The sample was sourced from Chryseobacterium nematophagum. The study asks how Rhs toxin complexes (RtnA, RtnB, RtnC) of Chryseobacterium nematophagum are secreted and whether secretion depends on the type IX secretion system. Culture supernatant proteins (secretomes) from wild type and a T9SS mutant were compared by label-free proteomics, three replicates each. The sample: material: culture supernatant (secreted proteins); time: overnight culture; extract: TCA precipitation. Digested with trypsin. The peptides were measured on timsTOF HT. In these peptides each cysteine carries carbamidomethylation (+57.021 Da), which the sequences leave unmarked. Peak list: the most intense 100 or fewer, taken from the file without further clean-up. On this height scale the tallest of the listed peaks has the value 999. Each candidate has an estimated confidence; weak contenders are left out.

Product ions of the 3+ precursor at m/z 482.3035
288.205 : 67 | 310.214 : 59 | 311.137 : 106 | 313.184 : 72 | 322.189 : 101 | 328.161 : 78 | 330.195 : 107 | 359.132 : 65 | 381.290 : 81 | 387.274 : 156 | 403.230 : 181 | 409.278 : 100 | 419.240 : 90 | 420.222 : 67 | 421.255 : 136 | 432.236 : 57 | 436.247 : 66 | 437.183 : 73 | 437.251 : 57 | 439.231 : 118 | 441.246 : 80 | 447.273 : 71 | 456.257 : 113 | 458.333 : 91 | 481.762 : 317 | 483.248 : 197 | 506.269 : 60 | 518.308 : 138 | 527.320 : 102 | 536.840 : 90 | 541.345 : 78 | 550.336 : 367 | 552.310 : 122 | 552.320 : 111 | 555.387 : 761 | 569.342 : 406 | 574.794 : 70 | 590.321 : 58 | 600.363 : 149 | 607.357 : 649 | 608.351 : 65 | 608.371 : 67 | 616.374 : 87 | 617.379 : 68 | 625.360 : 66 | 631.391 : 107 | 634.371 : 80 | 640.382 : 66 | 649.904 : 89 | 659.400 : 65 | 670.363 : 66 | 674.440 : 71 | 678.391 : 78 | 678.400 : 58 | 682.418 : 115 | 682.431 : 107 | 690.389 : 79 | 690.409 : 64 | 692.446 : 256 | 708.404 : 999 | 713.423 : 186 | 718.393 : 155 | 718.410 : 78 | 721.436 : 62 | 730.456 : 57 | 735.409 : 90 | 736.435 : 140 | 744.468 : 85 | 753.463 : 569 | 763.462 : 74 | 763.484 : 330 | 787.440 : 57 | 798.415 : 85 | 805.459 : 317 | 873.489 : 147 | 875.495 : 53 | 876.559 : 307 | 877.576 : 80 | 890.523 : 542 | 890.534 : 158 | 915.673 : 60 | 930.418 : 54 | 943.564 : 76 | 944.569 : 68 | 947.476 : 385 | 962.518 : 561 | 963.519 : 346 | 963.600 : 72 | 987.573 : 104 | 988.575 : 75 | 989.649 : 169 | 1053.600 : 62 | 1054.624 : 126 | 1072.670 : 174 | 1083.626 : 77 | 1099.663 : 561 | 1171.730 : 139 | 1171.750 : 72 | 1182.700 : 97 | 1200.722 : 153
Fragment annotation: 458.333 = y4; 555.387 = y5; 692.446 = y6; 763.484 = y7; 876.559 = y8; 989.649 = y9; 456.257 = b4; 569.342 = b5; 682.431 = b6; 753.463 = b7; 890.523 = b8; 987.573 = b9; 600.363 = b11^2; 649.904 = b12^2; 1171.730 = y11-17; 439.231 = b4-17; 552.310 = b5-17; 736.435 = b7-17; 873.489 = b8-17; 1083.626 = b10-17; 1182.700 = b11-17; 541.345 = a5; 310.214 = int(PLV); 322.189 = int(IAH); 328.161 = int(QAQ); 409.278 = int(PLVV); 419.240 = int(IAHP); 441.246 = int(QAQI); 447.273 = int(HPLV); 988.575 = b9 iso1
Best hit: KQAQIIAHPLVVK
Confidence: 99%
Mods: none
Chemical formula: C67H117N19O16
Calculated monoisotopic mass: 1443.8926 Da
Precursor mass error: -2.7 ppm
Backbone bonds with an ion: 8 of 12
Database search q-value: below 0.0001
Protein match: DUF4861 domain-containing protein (D1632_05810, A0A3M7LB06)
Position in protein: 379-391
Organism: Chryseobacterium nematophagum
Residues whose order the peaks leave open: K1-Q4, L10-V11